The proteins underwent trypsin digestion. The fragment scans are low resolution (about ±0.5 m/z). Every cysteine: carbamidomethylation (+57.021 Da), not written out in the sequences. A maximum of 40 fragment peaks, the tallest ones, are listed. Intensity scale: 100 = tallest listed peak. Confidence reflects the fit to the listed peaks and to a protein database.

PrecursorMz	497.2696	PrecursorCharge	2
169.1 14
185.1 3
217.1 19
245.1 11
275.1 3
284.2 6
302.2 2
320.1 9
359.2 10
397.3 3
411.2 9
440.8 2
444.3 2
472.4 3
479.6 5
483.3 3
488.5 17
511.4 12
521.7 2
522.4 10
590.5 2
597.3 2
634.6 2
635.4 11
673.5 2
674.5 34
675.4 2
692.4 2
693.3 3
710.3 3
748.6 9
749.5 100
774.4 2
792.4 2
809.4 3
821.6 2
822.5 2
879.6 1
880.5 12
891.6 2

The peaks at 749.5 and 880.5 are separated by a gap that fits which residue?
Here the gap is 131.0, a match for methionine (M) with its residue mass of 131.0.

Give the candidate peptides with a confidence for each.
LMNLYGFK[Label:13C(6)15N(2)] (99%)

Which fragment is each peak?
- 302.2: y_2
- 522.4: y_4
- 749.5: y_6
- 880.5: y_7
- 440.8: y_7^2
- 245.1: b_2
- 472.4: b_4
- 692.4: b_6
- 284.2: y_2-H2O
- 674.5: b_6-H2O
- 821.6: b_7-H2O
- 217.1: a_2
- 359.2: b_3 or y_3
- 635.4: y_5 or b_5
- 488.5: p-H2O^2

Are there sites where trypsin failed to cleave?
There are none.